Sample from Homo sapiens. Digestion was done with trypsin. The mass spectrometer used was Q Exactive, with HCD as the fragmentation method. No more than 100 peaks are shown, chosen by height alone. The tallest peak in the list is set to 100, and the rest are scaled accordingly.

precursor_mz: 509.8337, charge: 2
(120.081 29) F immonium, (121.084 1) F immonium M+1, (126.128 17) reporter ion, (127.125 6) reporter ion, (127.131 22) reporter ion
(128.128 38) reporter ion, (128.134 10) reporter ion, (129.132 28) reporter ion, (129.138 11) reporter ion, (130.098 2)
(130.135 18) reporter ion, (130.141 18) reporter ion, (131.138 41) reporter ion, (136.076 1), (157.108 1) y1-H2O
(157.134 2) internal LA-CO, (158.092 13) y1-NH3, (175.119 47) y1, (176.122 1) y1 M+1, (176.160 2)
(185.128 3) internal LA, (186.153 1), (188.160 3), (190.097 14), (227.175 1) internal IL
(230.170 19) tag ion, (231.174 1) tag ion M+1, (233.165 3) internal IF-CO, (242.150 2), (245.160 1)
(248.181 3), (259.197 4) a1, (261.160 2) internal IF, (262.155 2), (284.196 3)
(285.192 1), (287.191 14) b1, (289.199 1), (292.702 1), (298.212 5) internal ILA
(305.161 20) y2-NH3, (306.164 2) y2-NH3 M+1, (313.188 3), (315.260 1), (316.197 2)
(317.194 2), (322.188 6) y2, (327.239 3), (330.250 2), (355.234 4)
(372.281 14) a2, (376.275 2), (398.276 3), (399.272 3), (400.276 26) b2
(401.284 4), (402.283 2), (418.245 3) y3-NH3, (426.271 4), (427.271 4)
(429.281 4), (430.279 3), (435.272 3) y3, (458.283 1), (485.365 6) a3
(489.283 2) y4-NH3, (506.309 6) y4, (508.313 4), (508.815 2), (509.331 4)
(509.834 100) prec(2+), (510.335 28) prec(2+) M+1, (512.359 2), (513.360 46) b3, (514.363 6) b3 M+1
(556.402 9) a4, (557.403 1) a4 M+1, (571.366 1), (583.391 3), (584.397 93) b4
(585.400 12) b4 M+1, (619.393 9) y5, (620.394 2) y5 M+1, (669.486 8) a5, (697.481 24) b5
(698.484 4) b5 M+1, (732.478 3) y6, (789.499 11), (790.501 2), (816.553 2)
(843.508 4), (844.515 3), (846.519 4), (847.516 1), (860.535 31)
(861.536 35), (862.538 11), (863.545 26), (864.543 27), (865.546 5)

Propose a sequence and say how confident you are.
[TMT6plex]-GILAIFR, secure, 99%

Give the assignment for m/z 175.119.
The ion y1 gives the peak at m/z 175.119; it corresponds to the last residue (R), charge 1+.

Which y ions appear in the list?
y1, y2, y3, y4, y5 and y6.

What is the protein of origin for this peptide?
Leiomodin-1 (LMOD1, P29536), residues 403 to 409.